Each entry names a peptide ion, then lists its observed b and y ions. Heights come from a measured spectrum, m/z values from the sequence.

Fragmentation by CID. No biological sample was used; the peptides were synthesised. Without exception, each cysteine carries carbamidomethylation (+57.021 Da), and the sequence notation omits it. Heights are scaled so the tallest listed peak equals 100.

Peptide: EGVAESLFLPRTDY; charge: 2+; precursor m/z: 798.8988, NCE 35
#1 651.310	100.0% y5
#2 946.488	31.0% b9
#3 911.462	30.0% y7
#4 764.394	29.0% y6
#5 1111.578	12.0% y9
#6 650.848	9.0% b12++
#7 833.404	9.0% b8
#8 686.336	7.0% b7
#9 708.362	7.0% b13++
#10 1024.546	6.0% y8
#11 1240.621	4.0% y10
#12 1311.658	4.0% y11
#13 554.257	3.0% y4
#14 486.219	2.0% b5
#15 1199.642	2.0% b11

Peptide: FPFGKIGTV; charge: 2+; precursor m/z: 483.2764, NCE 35
#1 409.742	100.0% y8++
#2 721.424	41.0% y7
#3 574.356	16.0% y6
#4 245.128	13.0% b2
#5 361.216	13.0% y7++
#6 424.737	5.0% b8++
#7 392.197	4.0% b3
#8 818.477	4.0% y8
#9 374.213	2.0% b7++
#10 848.466	2.0% b8
#11 517.334	1.0% y5
#12 577.313	1.0% b5
#13 747.419	1.0% b7

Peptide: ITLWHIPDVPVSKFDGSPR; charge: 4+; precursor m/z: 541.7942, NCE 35
#1 651.361	100.0% b5
#2 684.362	45.0% y18+++
#3 363.861	22.0% y10+++
#4 700.862	22.0% y13++
#5 467.577	14.0% y13+++
#6 612.985	13.0% y16+++
#7 594.822	8.0% y11++
#8 678.321	7.0% y6
#9 215.139	5.0% b2
#10 488.766	5.0% b8++
#11 496.762	5.0% y9++
#12 514.302	5.0% b4
#13 550.958	5.0% y15+++
#14 531.252	4.0% y5
#15 631.668	4.0% b17+++
#16 652.336	4.0% y12++
#17 764.445	4.0% b6
#18 382.726	3.0% b6++
#19 416.225	3.0% y4
#20 447.227	3.0% y8++
#21 505.272	3.0% y14+++
#22 1075.594	3.0% b9
#23 396.884	2.0% y11+++
#24 757.404	2.0% y14++
#25 893.448	2.0% y8
#26 496.285	1.0% b13+++
#27 586.827	1.0% b10++
#28 976.525	1.0% b8

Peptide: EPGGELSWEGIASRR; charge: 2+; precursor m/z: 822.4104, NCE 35
#1 757.889	100.0% y14++
#2 709.363	17.0% y13++
#3 587.820	6.0% y10++
#4 659.395	6.0% y6
#5 680.852	2.0% y12++
#6 985.426	2.0% b9
#7 1469.702	2.0% b14
#8 652.341	1.0% y11++

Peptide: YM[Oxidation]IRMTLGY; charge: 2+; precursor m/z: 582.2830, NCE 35
#1 925.463	100.0% b7
#2 491.746	97.0% b8++
#3 982.485	50.0% b8
#4 853.460	49.0% y7
#5 239.103	46.0% y2
#6 812.379	36.0% b6
#7 463.235	31.0% b7++
#8 182.081	25.0% y1
#9 740.376	24.0% y6
#10 311.106	18.0% b2
#11 500.751	18.0% y8++
#12 352.187	16.0% y3
#13 711.332	12.0% b5
#14 406.693	10.0% b6++
#15 424.190	10.0% b3
#16 453.234	6.0% y4
#17 427.234	5.0% y7++
#18 1000.495	5.0% y8
#19 356.169	2.0% b5++

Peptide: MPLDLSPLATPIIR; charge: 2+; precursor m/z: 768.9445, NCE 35
#1 880.561	100.0% y8
#2 967.594	52.0% y9
#3 657.328	21.0% b6
#4 498.340	15.0% y4
#5 599.388	14.0% y5
#6 1080.678	14.0% y10
#7 570.296	12.0% b5
#8 703.424	10.0% y13++
#9 1195.704	10.0% y11
#10 457.212	9.0% b4
#11 670.425	7.0% y6
#12 342.185	5.0% b3
#13 938.502	5.0% b9
#14 1039.549	4.0% b10
#15 1308.789	4.0% y12
#16 783.509	3.0% y7
#17 867.464	3.0% b8
#18 1362.770	3.0% b13
#19 440.784	2.0% y8++
#20 754.380	1.0% b7

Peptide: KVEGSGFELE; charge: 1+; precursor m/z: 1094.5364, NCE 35
#1 947.483	100.0% b9
#2 834.399	48.0% b8
#3 705.357	16.0% b7
#4 738.330	13.0% y7
#5 867.373	9.0% y8
#6 966.441	7.0% y9
#7 501.267	4.0% b5
#8 414.235	3.0% b4
#9 558.288	3.0% b6
#10 357.213	2.0% b3
#11 537.255	2.0% y4
#12 681.309	2.0% y6
#13 390.187	1.0% y3

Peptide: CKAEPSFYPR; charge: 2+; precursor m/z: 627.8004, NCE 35
#1 766.388	100.0% y6
#2 966.468	62.0% y8
#3 489.213	29.0% b4
#4 895.431	29.0% y7
#5 272.172	12.0% y2
#6 360.170	12.0% b3
#7 289.133	10.0% b2
#8 582.303	7.0% y4
#9 547.785	6.0% y9++
#10 435.235	5.0% y3
#11 983.429	4.0% b8
#12 669.336	2.0% y5
#13 820.366	2.0% b7
#14 586.265	1.0% b5

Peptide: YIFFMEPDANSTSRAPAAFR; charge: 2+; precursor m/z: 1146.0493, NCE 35
#1 624.826	100.0% y12++
#2 730.866	55.0% y14++
#3 1248.644	54.0% y12
#4 561.314	24.0% y5
#5 632.352	21.0% y6
#6 831.375	15.0% b6
#7 1114.491	13.0% b9
#8 1659.747	12.0% b14
#9 1007.976	11.0% y18++
#10 934.441	10.0% y17++
#11 424.223	8.0% b3
#12 1043.454	7.0% b8
#13 1460.724	7.0% y14
#14 1063.564	6.0% y10
#15 1730.784	6.0% b15
#16 571.292	5.0% b4
#17 589.307	5.0% y11++
#18 1064.518	5.0% y19++
#19 702.332	4.0% b5
#20 795.387	4.0% y15++
#21 860.907	4.0% y16++
#22 875.485	4.0% y8
#23 928.427	4.0% b7
#24 788.453	3.0% y7
#25 976.532	3.0% y9
#26 1177.607	3.0% y11
#27 682.339	2.0% y13++
#28 830.377	2.0% b14++
#29 985.459	2.0% b18++
#30 393.224	1.0% y3
#31 464.262	1.0% y4
#32 865.896	1.0% b15++
#33 1363.671	1.0% y13
#34 1416.614	1.0% b12
#35 1898.874	1.0% b17

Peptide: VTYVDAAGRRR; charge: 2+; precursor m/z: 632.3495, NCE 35
#1 343.712	100.0% y6++
#2 1089.580	74.6% b10
#3 615.380	60.3% y5
#4 545.294	22.2% b10++
#5 933.479	12.7% b9
#6 578.282	6.3% b5
#7 467.243	4.8% b9++
#8 532.291	4.8% y9++
#9 364.187	3.2% b3
#10 331.220	1.6% y2
#11 401.226	1.6% y7++
#12 463.255	1.6% b4
#13 720.356	1.6% b7

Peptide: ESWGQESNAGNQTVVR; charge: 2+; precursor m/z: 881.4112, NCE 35
#1 773.426	100.0% y7
#2 1045.538	47.0% y10
#3 1174.581	31.0% y11
#4 844.464	29.0% y8
#5 958.506	23.0% y9
#6 474.303	17.0% y4
#7 602.362	13.0% y5
#8 1359.661	13.0% y13
#9 716.405	11.0% y6
#10 989.396	11.0% b9
#11 1046.417	11.0% b10
#12 1587.703	9.0% b15
#13 274.187	8.0% y2
#14 717.284	8.0% b6
#15 373.256	7.0% y3
#16 680.334	7.0% y13++
#17 1488.635	7.0% b14
#18 1288.519	6.0% b12
#19 1302.640	5.0% y12
#20 588.241	4.0% b5
#21 804.316	4.0% b7
#22 918.359	4.0% b8
#23 816.890	3.0% y15++
#24 1160.460	3.0% b11
#25 1389.567	3.0% b13
#26 651.823	2.0% y12++

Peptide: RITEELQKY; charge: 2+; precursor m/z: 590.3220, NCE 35
#1 870.468	100.0% b7
#2 742.409	38.0% b6
#3 500.283	25.0% b4
#4 629.325	25.0% b5
#5 310.176	19.0% y2
#6 998.563	9.0% b8
#7 551.319	7.0% y4
#8 680.361	5.0% y5
#9 182.081	3.0% y1
#10 371.240	3.0% b3
#11 405.206	2.0% y6++
#12 438.235	2.0% y3
#13 499.785	2.0% b8++